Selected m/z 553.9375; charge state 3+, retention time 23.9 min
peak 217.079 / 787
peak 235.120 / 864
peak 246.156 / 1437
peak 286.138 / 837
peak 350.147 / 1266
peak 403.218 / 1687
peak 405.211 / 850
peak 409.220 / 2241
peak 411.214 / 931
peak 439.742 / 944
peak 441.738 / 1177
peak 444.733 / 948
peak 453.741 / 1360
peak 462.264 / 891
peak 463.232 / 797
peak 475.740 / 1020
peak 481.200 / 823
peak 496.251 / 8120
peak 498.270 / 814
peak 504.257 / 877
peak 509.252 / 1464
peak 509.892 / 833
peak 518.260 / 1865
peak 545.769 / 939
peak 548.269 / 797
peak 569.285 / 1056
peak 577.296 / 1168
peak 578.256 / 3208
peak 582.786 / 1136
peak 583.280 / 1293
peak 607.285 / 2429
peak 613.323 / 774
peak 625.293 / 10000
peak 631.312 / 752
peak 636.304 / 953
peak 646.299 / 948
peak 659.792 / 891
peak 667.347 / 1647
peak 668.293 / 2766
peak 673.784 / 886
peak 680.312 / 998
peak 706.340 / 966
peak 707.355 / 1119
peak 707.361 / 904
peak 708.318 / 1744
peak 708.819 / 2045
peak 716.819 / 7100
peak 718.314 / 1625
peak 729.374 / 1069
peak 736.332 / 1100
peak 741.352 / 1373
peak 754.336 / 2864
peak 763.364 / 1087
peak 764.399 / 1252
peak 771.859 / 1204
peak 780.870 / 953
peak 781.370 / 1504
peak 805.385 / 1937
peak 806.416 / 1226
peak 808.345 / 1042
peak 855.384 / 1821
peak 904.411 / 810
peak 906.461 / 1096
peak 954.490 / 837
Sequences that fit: {"VKPHDLDTEESYAR": "99%"}
Molecular formula: C71H110N20O26 | Error: +0.4 ppm | Bond coverage: 9 of 13
Assigned peaks: 235.120 int(PH), 246.156 y2, 350.147 int(PHD), 403.218 b7^2+, 409.220 y3, 444.733 b8-H2O^2+, 453.741 b8^2+, 463.232 int(PHDL), 496.251 y4, 509.252 b9-H2O^2+, 518.260 b9^2+, 548.269 parent-NH3^3+, 578.256 int(PHDLD), 582.786 b10^2+, 607.285 y5-H2O, 625.293 y5, 668.293 y11^2+, 716.819 y12^2+, 736.332 y6-H2O, 754.336 y6, 771.859 y13-H2O^2+, 780.870 y13^2+, 781.370 y13^2+ iso1, 855.384 y7, 906.461 b8

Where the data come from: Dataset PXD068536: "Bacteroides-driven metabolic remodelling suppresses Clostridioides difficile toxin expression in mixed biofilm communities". Organism of origin: Phocaeicola dorei CL02T00C15. The study asks how Bacteroides species change Clostridioides difficile toxin expression in mixed biofilms. Proteomics compares Phocaeicola (Bacteroides) dorei biofilms grown alone with biofilms co-cultured with C. difficile, three biological replicates each. The sample: strain: CL02T00C15; medium: SAB+ broth. Cleaved with trypsin. The instrument was timsTOF Pro.